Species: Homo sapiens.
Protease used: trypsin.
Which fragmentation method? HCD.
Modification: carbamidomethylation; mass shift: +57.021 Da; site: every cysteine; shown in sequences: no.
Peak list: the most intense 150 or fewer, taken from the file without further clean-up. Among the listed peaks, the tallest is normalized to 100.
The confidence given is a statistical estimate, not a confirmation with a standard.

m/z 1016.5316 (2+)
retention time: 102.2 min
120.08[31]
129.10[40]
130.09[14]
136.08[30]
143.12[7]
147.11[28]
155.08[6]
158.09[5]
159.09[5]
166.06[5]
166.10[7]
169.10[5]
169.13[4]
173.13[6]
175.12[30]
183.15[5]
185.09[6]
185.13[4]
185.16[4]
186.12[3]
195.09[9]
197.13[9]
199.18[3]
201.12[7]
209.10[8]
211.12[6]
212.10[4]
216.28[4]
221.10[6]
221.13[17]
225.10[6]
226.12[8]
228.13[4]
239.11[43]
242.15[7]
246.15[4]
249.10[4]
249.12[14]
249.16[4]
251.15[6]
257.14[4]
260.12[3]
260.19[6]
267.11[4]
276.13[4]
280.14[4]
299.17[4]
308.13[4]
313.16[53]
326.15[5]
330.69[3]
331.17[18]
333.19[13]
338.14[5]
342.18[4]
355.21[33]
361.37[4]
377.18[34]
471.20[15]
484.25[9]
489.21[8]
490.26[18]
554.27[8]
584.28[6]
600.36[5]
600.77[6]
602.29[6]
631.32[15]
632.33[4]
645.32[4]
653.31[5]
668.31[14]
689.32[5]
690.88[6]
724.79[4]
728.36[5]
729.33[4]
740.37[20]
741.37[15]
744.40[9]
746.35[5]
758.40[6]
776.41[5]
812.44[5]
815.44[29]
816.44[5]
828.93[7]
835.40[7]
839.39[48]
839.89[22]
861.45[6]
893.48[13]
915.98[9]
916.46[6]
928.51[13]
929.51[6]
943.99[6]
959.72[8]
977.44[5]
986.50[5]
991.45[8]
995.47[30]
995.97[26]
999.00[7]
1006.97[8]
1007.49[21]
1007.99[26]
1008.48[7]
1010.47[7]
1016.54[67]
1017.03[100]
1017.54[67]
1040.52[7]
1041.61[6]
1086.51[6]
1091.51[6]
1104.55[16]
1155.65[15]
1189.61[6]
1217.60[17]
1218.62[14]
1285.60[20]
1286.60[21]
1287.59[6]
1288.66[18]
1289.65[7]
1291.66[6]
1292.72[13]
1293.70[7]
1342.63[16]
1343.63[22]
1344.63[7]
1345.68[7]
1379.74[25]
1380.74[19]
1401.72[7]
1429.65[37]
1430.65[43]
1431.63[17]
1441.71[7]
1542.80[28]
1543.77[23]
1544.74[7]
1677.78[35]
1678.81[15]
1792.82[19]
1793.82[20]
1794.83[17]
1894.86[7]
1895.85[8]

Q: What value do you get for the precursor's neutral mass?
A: That works out to 2031.049 Da: (m/z − 1.00728) × 2.

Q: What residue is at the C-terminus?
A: Lysine, i.e. K.

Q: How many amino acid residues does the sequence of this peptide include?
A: Peptide length = 17 residues.

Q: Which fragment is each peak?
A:
147.11,y1
355.21,y3
484.25,y4
631.32,y5
744.40,y6
815.44,y7
928.51,y8
1041.61,y9
1155.65,y10
1292.72,y11
1379.74,y12
1542.80,y13
249.12,b2
377.18,b3
490.26,b4
991.45,b8
1104.55,b9
1288.66,b11
1401.72,b12
129.10,y1-H2O
130.09,y1-NH3
201.12,y2-NH3
221.13,a2
1016.54,parent 2+
338.14,internal EHA
120.08,F immonium
136.08,Y immonium
632.33,y5 isotope
816.44,y7 isotope
929.51,y8 isotope
1380.74,y12 isotope

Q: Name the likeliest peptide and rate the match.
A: TFQLYSHNLIALFEHAK
Probability: 0.99

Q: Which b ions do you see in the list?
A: b2, b3, b4, b8, b9, b11 and b12.

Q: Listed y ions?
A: y1, y3, y4, y5, y6, y7, y8, y9, y10, y11, y12 and y13.